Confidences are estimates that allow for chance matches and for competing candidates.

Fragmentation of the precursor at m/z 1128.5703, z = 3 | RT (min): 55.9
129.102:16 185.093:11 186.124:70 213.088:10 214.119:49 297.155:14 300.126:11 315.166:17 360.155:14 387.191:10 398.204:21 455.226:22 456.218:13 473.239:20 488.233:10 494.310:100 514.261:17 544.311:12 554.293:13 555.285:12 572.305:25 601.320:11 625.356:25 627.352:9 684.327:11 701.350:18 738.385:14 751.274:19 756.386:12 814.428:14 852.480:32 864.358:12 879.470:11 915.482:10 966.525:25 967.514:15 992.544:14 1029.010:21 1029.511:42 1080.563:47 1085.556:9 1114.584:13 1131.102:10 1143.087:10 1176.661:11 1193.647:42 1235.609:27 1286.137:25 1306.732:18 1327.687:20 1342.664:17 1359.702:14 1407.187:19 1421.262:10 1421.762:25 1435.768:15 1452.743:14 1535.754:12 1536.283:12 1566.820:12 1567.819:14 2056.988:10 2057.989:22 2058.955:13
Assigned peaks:
y1-18 129.10
internal PD-28 185.09
a2 186.12
internal PD 213.09
b2 214.12
b3-18 297.16
b3 315.17
internal PDF 360.16
internal TGVE 387.19
b4-18 398.20
b5-18 455.23
b5-17 456.22
b5 473.24
y4 494.31
a6 544.31
b6-18 554.29
b6-17 555.29
b6 572.31
y5 625.36
b7-17 684.33
b7 701.35
b8 814.43
y8 852.48
b9 915.48
y9 966.53
y18^2+ 1029.01
y18^2+ isotope 1029.51
y10 1080.56
y19^2+ 1085.56
y11 1193.65
y12 1306.73
b13 1327.69
y13 1435.77
y14 1566.82
y14 isotope 1567.82
y18 2056.99
y18 isotope 2057.99
Best match: NVTTGVELTGQNLPDFMMEILNNGGLMPHLK
Estimated confidence: 99%
PTMs: none; Molecular formula: C147H239N39O46S3; Calculated mass: 3382.6724 Da; Error: +4.9 ppm; Share of listed intensity explained: 69%; Source protein: 3-isopropylmalate dehydratase small subunit (leuD, Q6M0Y2); Protein positions: 131-161; Neutral mass: 3382.689 Da

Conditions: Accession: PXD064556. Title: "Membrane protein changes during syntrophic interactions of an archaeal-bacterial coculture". The study covers Nitratidesulfovibrio vulgaris str. Hildenborough and Methanococcus maripaludis S2. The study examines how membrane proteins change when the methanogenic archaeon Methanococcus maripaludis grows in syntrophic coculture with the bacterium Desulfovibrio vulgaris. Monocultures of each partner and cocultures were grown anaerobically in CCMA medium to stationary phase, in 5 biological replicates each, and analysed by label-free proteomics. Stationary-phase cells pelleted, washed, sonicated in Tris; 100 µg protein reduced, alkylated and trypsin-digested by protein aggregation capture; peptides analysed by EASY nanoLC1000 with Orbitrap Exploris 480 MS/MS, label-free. Conditions of this sample: treatment: monoculture; material: whole cells; medium: CCMA medium, anaerobic, 37 °C; time: stationary phase. The protease used was trypsin. Instrument: Orbitrap Exploris 480 (fragmentation by HCD).